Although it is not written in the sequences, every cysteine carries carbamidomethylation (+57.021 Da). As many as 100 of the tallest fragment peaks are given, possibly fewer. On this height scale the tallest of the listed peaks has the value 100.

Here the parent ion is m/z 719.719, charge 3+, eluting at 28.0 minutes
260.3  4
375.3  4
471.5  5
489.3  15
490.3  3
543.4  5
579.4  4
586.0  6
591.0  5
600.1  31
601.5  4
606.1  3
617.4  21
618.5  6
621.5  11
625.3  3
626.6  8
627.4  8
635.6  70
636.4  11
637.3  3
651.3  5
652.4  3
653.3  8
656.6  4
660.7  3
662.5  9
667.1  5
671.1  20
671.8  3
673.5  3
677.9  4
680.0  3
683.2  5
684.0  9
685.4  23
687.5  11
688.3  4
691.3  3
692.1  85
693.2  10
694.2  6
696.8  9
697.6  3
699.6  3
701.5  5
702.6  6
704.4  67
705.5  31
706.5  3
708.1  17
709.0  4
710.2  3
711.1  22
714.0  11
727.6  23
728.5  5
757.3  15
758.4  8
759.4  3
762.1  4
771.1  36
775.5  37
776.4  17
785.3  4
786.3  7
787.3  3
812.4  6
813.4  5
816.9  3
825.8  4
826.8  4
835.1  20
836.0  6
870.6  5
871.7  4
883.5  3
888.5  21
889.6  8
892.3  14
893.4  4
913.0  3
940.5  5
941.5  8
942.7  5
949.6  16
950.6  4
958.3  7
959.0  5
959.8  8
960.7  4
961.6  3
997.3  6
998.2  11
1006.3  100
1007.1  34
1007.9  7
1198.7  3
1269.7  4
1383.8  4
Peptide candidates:
1) LESLKQEQEIALASQNDIK, probability 0.99
PTMs: none | Monoisotopic mass: 2156.1325 Da | Matched intensity: 58% | Backbone bonds with an ion: 11 of 18 | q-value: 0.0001 | Observed mass: 2156.135 Da | Residues whose order the peaks leave open: L1-Q6, E7-Q8, E9-I10
Annotation: y2 = 260.3, y3 = 375.3, y4 = 489.3, y5 = 617.4, y6 = 704.4, y7 = 775.5, y8 = 888.5, y11++ = 601.5, b6 = 699.6, b10 = 1198.7, b10++ = 600.1, b11 = 1269.7, b11++ = 635.6, b12++ = 692.1, b13++ = 727.6, b14++ = 771.1, b15++ = 835.1, b16++ = 892.3, b17++ = 949.6, b18++ = 1006.3, b11-H2O++ = 626.6, precursor-H2O+++ = 714.0, y4 isotope = 490.3, y5 isotope = 618.5, y6 isotope = 705.5, y7 isotope = 776.4, y8 isotope = 889.6

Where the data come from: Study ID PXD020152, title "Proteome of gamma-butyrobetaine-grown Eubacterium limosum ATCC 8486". The sample material stems from Eubacterium limosum. The protein sample was treated with trypsin for digestion. MS instrument: Orbitrap Fusion. Fragment tolerance: 0.5 m/z.